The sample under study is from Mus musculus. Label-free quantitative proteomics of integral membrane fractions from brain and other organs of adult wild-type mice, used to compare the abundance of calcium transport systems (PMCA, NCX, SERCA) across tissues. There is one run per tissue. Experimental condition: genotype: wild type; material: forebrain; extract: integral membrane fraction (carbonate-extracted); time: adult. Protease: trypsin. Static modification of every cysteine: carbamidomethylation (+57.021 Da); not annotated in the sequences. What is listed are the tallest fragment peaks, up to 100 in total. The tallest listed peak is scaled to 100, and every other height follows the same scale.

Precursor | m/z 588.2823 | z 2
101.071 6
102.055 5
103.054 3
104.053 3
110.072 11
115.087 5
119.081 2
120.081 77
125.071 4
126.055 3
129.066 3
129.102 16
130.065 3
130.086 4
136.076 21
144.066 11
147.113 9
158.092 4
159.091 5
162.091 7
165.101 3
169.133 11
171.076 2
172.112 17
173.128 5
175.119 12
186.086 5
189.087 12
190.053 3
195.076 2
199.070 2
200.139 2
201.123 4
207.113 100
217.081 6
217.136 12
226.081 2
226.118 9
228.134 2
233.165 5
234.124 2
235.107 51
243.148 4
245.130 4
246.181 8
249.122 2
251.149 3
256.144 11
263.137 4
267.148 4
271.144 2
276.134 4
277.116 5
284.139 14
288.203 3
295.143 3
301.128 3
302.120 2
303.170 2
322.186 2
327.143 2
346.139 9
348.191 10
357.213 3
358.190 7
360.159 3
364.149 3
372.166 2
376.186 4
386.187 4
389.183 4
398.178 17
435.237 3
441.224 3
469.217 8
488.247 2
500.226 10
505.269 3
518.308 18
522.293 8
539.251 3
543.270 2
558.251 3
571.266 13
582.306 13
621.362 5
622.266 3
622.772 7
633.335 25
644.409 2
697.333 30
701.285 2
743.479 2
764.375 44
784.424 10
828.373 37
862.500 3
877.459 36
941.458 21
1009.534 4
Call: SFLMDFM(ox)LR
Probability correct: 99%
Calculated mass: 1174.5515 Da; Backbone bonds with an ion: 7 of 8; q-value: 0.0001
Fragment ions: 104.053 (Imm-M) | 120.081 (Imm-F) | 158.092 (y1-NH3) | 175.119 (y1) | 207.113 (a2) | 235.107 (b2) | 288.203 (y2) | 348.191 (b3) | 360.159 (LMD internal) | 435.237 (y3) | 518.308 (y4-CH4SO) | 582.306 (y4) | 633.335 (y5-CH4SO) | 697.333 (y5) | 764.375 (y6-CH4SO) | 828.373 (y6) | 877.459 (y7-CH4SO) | 941.458 (y7)